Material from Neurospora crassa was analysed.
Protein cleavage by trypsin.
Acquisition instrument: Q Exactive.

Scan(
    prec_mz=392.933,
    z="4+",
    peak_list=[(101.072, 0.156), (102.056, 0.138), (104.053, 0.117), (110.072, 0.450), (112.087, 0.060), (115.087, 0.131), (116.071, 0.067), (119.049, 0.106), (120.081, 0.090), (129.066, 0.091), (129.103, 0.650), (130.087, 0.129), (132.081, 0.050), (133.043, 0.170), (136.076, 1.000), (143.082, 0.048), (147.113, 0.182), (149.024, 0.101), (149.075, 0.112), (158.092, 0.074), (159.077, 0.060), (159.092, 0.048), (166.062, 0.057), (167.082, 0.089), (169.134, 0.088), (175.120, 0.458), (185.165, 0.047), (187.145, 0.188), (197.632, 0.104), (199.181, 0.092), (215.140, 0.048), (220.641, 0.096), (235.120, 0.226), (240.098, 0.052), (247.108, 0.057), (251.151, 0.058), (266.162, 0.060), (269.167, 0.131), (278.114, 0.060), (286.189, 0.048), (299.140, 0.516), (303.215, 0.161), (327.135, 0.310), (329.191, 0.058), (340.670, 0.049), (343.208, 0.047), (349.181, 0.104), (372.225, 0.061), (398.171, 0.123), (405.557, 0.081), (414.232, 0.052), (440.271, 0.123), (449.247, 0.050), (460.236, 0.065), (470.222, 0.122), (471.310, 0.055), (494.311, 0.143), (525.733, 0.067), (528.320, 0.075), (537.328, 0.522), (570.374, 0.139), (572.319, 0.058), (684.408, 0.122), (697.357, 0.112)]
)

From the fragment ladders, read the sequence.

The precursor appears at m/z 392.933 with charge 4+; its neutral mass is 1567.703 Da.

y series, read from the C-terminus, beginning at water plus a proton (19.018):
y1 175.120: +156.102 = R
y2 303.215: +128.095 = K
y3 440.271: +137.056 = H
y4 537.328: +97.057 = P
y5 697.357: +160.029 = C(+57.02)
From: last y ion; to: whole peptide (MH+); difference: 871.35 = residues left unassigned

b ladder, read from the N-terminal end, beginning with a proton (1.007):
b2 327.135: +326.128 = maybe Y + Y
b3 398.171: +71.036 = A

Given the precursor mass, the b ion at 398.171 and the y ion at 697.357 break bonds that are 474.19 apart: residues left unassigned

What the steps support is {326.128}A{474.19}C[Carbamidomethyl]PHKR; they leave the rest open.

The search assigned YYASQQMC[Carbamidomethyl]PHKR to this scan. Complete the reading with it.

326.128: YY, 326.127 by calculation
474.19: SQQM, 474.190 by calculation
Calculated mass 1567.702 Da; observed 1567.703 Da.

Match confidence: 0.99
Marked peaks: {"imm(Q)": 101.072, "imm(M)": 104.053, "imm(H)": 110.072, "imm(R-NH3)": 112.087, "imm(C(cam))": 133.043, "imm(Y)": 136.076, "y1-NH3": 158.092, "internal AS": 159.077, "y1": 175.120, "y3++": 220.641, "internal PH": 235.120, "internal HK": 266.162, "y4++": 269.167, "y2-NH3": 286.189, "a2": 299.140, "y2": 303.215, "b2": 327.135, "y5-NH3++": 340.670, "y5++": 349.181, "b3": 398.171, "y3": 440.271, "y7-NH3++": 470.222, "y4": 537.328, "y5": 697.357}